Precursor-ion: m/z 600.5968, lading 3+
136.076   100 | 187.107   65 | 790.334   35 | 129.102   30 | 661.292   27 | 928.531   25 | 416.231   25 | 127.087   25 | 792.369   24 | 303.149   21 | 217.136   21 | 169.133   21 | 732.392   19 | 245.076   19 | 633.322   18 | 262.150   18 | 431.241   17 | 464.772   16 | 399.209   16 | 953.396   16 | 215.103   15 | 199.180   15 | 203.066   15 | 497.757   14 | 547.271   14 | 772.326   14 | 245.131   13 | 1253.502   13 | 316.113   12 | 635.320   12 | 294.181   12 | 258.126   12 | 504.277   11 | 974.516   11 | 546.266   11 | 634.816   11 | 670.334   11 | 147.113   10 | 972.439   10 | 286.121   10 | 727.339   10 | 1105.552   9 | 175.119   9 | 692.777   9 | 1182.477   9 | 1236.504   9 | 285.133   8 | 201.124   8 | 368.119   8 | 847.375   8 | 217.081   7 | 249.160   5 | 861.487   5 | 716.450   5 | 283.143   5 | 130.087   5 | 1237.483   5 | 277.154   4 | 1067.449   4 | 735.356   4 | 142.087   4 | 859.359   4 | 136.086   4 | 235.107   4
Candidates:
1. [Carbamyl]-MKLMADNYEDDHFK [almost certain]
PTMs: carbamylation on the N-terminus | Precursor mass error: +1.7 ppm | Protein match: ELKS/Rab6-interacting/CAST family member 1 (ERC1, Q8IUD2) | Protein positions: 980-993 | Precursor neutral mass: 1798.769 Da
Fragment matches:
ion	m/z
y1 +K	147.11
y2 +F	294.18
y3 +H	431.24
y4 +D	546.27
y5 +D	661.29
y6 +E	790.33
y7 +Y	953.40
y8 +N	1067.45
y9 +D	1182.48
y10 +A	1253.50
y11(2+) +M	692.78
b2 +[Carbamyl]-MK	303.15
b3 +L	416.23
b4 +M	547.27
b7 +ADN	847.38
y1-H2O	129.10
y1-NH3	130.09
y2-NH3	277.15
y6-H2O	772.33
b2-H2O	285.13
b2-NH3	286.12
b3-NH3	399.21
b10-H2O	1236.50
b10-NH3	1237.48
int. ED-CO	217.08
int. LM-CO	217.14
int. ED	245.08
int. LM	245.13
int. DDH	368.12
imm(Y)	136.08

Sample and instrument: The sample is from Homo sapiens. Sample conditions: strain: LoVo. The proteins underwent trypsin digestion. Spectra were acquired by HCD fragmentation.